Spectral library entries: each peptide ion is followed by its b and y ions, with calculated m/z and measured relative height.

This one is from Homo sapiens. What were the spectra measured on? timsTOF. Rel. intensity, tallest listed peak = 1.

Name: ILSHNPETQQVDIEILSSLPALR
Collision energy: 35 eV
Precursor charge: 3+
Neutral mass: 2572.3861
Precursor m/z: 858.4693
285.192|0.28 y5 2+
359.240|0.26 y3
451.266|0.15 b4
456.293|0.68 y4
565.309|0.62 b5
569.377|0.41 y5
574.788|0.42 b10 2+
606.372|0.21 y11 2+
624.323|0.42 b11 2+
656.409|0.48 y6
662.362|0.18 b6
681.836|0.31 b12 2+
738.378|0.47 b13 2+
743.441|1.00 y7
777.448|0.36 y14 2+
791.405|0.38 b7
802.899|0.70 b14 2+
856.525|0.65 y8
859.441|0.30 b15 2+
892.002|0.27 y16 2+
892.452|0.25 b8
915.983|0.45 b16 2+
959.499|0.35 b17 2+
969.609|0.43 y9
1003.015|0.25 b18 2+
1020.511|0.28 b9
1059.557|0.45 b19 2+
1062.071|0.35 y19 2+
1098.652|0.18 y10
1130.600|0.18 y20 2+
1148.569|0.16 b10
1211.736|0.21 y11
1247.638|0.36 b11
1326.763|0.18 y12
1362.665|0.08 b12
1604.792|0.14 b14

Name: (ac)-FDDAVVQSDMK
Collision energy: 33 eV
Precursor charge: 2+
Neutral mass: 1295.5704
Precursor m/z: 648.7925
305.113|0.72 b2
393.180|0.69 y3
420.140|0.88 b3
480.212|0.94 y4
491.177|0.68 b4
590.246|0.84 b5
608.271|0.92 y5
689.314|0.59 b6
707.339|1.00 y6
806.408|0.84 y7
817.373|0.65 b7
877.445|0.35 y8
992.472|0.68 y9
1107.499|0.62 y10

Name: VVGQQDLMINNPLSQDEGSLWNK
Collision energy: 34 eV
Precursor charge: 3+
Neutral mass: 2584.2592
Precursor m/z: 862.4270
261.156|0.47 y2
384.224|0.90 b4
447.235|0.84 y3
512.283|0.37 b5
538.754|0.76 y9 2+
560.319|0.34 y4
582.270|1.00 y10 2+
627.310|0.32 b6
638.812|0.71 y11 2+
647.351|0.93 y5
687.338|0.45 y12 2+
704.373|0.36 y6
740.394|0.32 b7
744.360|0.63 y13 2+
801.381|0.32 y14 2+
833.415|0.49 y7
857.923|0.47 y15 2+
871.434|0.95 b8
923.444|0.23 y16 2+
948.442|0.47 y8
979.986|0.54 y17 2+
984.518|0.42 b9
1037.499|0.53 y18 2+
1076.501|0.45 y9
1098.561|0.27 b10
1101.528|0.35 y19 2+
1163.533|0.50 y10
1165.558|0.37 y20 2+
1194.068|0.31 y21 2+
1212.604|0.32 b11
1276.617|0.23 y11
1373.670|0.26 y12
1422.741|0.14 b13
1487.713|0.25 y13
1601.755|0.27 y14

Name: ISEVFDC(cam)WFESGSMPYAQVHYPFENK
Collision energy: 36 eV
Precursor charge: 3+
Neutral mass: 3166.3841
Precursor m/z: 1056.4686
261.156|0.55 y2
330.166|0.65 b3
429.234|0.74 b4
517.259|0.74 y8 2+
537.267|0.60 y4
576.303|1.00 b5
581.288|0.90 y9 2+
616.807|0.80 y10 2+
634.320|0.40 y5
691.330|0.48 b6
746.865|0.65 y12 2+
797.383|0.23 y6
812.385|0.55 y13 2+
851.360|0.40 b7
855.901|0.72 y14 2+
884.412|0.47 y15 2+
927.928|0.68 y16 2+
934.442|0.29 y7
992.449|0.74 y17 2+
1033.510|0.49 y8
1037.440|0.28 b8
1065.983|0.33 y18 2+
1159.023|0.99 y19 2+
1161.569|0.51 y9
1184.508|0.37 b9
1186.012|0.55 b20 2+
1239.038|0.32 y20 2+
1267.543|0.18 b21 2+
1296.552|0.72 y21 2+
1313.551|0.44 b10
1370.086|0.76 y22 2+
1419.620|0.21 y23 2+
1484.141|0.54 y24 2+
1492.722|0.21 y12

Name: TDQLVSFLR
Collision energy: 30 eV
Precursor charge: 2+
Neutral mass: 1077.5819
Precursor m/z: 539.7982
288.203|0.10 y2
345.140|0.39 b3
435.271|0.16 y3
458.225|0.40 b4
522.303|0.56 y4
621.372|1.00 y5
644.325|0.39 b6
734.456|0.47 y6
791.393|0.10 b7
862.515|0.15 y7
977.541|0.14 y8

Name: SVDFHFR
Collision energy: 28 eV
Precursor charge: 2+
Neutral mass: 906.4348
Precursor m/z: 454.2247
302.135|0.50 b3
322.187|0.37 y2
459.246|0.16 y3
606.315|0.85 y4
721.342|1.00 y5
733.330|0.16 b6
820.410|0.15 y6

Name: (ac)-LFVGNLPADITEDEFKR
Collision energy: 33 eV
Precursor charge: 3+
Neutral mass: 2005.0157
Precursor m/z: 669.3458
303.170|0.18 b2
402.239|0.13 b3
412.201|0.12 y6 2+
450.282|0.09 y3
459.260|0.12 b4
462.725|0.17 y7 2+
519.267|0.11 y8 2+
573.303|0.08 b5
576.780|0.19 y9 2+
579.325|0.21 y4
612.299|0.22 y10 2+
660.825|1.00 y11 2+
686.387|0.17 b6
694.352|0.11 y5
717.367|0.14 y12 2+
774.389|0.20 y13 2+
802.899|0.34 y14 2+
823.394|0.12 y6
852.434|0.38 y15 2+
924.442|0.07 y7
925.968|0.22 y16 2+
1037.526|0.11 y8
1152.553|0.05 y9
1223.590|0.05 y10
1320.643|0.15 y11
1433.727|0.04 y12

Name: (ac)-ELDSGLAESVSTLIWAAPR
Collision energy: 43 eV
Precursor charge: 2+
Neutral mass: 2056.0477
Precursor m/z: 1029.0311
272.172|0.85 y2
343.209|1.00 y3
400.171|0.34 b3
414.246|0.62 y4
487.203|0.51 b4
544.225|0.26 b5
600.325|0.29 y5
657.309|0.70 b6
713.409|0.16 y6
728.346|0.61 b7
857.389|0.29 b8
944.421|0.79 b9
1014.573|0.41 y9
1200.674|0.55 y11
1344.653|0.56 b13